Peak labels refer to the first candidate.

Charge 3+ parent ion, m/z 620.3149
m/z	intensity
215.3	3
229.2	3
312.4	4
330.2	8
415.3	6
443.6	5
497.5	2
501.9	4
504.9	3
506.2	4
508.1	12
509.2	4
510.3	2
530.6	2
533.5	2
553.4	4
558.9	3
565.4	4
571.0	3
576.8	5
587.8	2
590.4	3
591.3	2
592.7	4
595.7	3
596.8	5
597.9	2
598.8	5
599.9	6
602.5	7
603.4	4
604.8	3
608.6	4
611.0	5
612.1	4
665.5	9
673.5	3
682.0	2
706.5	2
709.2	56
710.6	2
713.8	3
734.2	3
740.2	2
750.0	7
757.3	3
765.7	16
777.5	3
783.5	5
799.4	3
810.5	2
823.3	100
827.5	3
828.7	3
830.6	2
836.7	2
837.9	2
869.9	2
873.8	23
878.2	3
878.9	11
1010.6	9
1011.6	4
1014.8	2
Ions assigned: y8(2+) at 508.1, y9(2+) at 565.4, y11(2+) at 665.5, y12(2+) at 709.2, y13(2+) at 765.7, y14(2+) at 823.3, y15(2+) at 873.8, b3 at 330.2
Ranked matches:
1. LTDISVTDPEKYPHML, probability 0.99
PTMs: none; Precursor mass error: +2.5 ppm; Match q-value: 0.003; From protein: U6 snRNA-associated Sm-like protein LSm2 (LSM2, Q9Y333); Protein positions: 40-55; Specificity: one end was not made by the enzyme; Residues the ladder does not order: V6-T7, P9-L16

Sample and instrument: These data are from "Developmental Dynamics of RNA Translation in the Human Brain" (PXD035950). Sampled organism(s): Homo sapiens. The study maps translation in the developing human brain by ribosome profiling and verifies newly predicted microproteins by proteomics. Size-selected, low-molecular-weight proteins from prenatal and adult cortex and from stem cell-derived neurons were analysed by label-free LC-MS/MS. The sample: material: neurons. Digestion was done with trypsin. Run on LTQ Orbitrap Velos, fragmented with CID. Expect fragment mass errors of up to 0.5 m/z.